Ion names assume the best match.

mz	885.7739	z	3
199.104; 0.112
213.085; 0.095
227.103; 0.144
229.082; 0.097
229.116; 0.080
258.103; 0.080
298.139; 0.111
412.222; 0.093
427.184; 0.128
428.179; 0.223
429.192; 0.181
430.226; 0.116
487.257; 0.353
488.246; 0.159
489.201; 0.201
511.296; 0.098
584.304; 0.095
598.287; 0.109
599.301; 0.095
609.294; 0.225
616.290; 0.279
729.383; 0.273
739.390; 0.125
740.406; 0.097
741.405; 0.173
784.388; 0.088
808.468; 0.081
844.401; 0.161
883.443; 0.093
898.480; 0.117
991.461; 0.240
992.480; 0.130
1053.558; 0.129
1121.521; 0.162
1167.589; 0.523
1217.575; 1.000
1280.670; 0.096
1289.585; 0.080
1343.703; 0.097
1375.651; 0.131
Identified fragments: 430.226: y4; 487.257: y5; 616.290: y6; 729.383: y7; 844.401: y8; 991.461: y9; 1217.575: y11; 609.294: y11++; 1375.651: y13; 429.192: b4; 741.405: b7; 1167.589: b11; 584.304: b11++; 1280.670: b12; 412.222: y4-H2O; 598.287: y6-H2O; 213.085: int(PD); 227.103: int(PE); 229.116: int(DI); 298.139: int(APE); 427.184: int(PDVD); 489.201: int(PEFD)
Suggested sequence: ADIEIKAPDVDISAPEFDIEGPEGK (confidence 0.90)
PTMs: none
Elemental formula: C117H183N27O43
Calculated mass: 2654.2963 Da
Mass error: +1.3 ppm
Matched intensity: 70%
Bond coverage: 11 of 24
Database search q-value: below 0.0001
Protein match: AHNAK nucleoprotein (A0A8C1GBD0)
Residues: 795-819
Species: Cyprinus carpio
Observed mass: 2654.300 Da

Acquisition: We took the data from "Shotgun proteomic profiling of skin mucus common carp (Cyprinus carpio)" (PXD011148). The sample comes from Cyprinus carpio. Experimental condition: material: skin mucus; treatment: Ichthyophthirius multifiliis exposure by cohabitation; time: 9 days post-exposure; group: exposed 9 days. The protein sample was treated with trypsin for digestion. Measurements were performed with TripleTOF 5600 as the instrument.